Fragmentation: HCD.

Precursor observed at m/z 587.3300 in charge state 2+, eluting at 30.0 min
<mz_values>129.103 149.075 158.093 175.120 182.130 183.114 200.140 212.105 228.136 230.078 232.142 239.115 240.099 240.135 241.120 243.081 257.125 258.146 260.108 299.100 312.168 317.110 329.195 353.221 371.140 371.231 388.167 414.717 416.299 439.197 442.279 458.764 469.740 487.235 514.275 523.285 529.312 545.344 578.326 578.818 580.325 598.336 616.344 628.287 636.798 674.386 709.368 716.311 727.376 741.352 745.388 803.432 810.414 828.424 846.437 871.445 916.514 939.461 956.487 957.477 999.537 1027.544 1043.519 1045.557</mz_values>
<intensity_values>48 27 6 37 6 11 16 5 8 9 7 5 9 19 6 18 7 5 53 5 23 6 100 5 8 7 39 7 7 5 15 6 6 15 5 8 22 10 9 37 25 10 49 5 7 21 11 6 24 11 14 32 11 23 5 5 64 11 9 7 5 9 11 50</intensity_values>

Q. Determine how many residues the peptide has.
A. The peptide has 9 residues.

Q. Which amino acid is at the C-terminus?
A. R (arginine).

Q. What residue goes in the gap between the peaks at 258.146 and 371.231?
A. Between the peaks lies a gap of 113.085, matching leucine or isoleucine (L/I), for which the residue mass is 113.084.

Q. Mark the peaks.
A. y1-NH3 158.093; y1 175.120; b2-H2O 240.135; b2-NH3 241.120; b2 258.146; b3-H2O 353.221; b3 371.231; y3 416.299; y7²⁺ 458.764; y8-H2O²⁺ 514.275; y8²⁺ 523.285; y4 545.344; precursor-H2O²⁺ 578.326; precursor-NH3²⁺ 578.818; y5 674.386; y6 803.432; b7 871.445; y7 916.514; b8 999.537; y8-H2O 1027.544; y8 1045.557

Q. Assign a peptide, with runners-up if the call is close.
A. KELEEELKR
Match confidence: 99%
Alternative assignments: none in contention

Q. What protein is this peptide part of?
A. C-Jun-amino-terminal kinase-interacting protein 3 (MAPK8IP3, Q9UPT6), residues 477 to 485.

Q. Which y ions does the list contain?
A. y1, y3, y4, y5, y6, y7 and y8.

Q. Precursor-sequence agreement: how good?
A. Calculation gives m/z 587.3273, hence an error of +4.6 ppm.

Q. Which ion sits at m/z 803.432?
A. m/z 803.432 represents y6, namely the last 6 residues (EEELKR), charge 1+.